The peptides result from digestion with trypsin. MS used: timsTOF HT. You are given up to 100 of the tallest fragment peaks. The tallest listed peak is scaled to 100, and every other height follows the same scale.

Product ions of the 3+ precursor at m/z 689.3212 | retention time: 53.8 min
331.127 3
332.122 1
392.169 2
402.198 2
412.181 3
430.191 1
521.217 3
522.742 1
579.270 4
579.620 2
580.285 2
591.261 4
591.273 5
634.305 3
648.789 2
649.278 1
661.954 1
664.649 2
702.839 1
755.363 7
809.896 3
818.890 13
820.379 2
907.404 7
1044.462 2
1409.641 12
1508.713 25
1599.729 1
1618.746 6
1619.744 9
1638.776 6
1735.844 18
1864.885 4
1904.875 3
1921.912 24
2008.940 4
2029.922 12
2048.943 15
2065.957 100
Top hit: GSGEVQVLDHHSWIEC(+57.02)GR [0.99]
PTMs: carbamidomethylation on C16 | Molecular formula: C87H132N28O29S | Theoretical neutral mass: 2064.9436 Da | Error: -0.9 ppm | Cleavages seen: 15 of 17 | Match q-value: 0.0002 | Precursor neutral mass: 2064.942 Da | Order taken from the database: C16-R18
Peaks accounted for: 331.127 b_4, 392.169 y_3, 402.198 a_5, 412.181 b_5-H2O, 430.191 b_5, 521.217 y_4, 522.742 y_8++, 580.285 b_11++, 591.273 y_9++, 634.305 y_5, 648.789 y_10++, 809.896 y_13-H2O++, 818.890 y_13++, 820.379 y_6, 907.404 y_7, 1044.462 y_8, 1409.641 y_11, 1508.713 y_12, 1618.746 y_13-H2O, 1619.744 y_13-NH3, 1735.844 y_14, 1864.885 y_15, 1904.875 y_16-NH3, 1921.912 y_16, 2008.940 y_17, 2065.957 precursor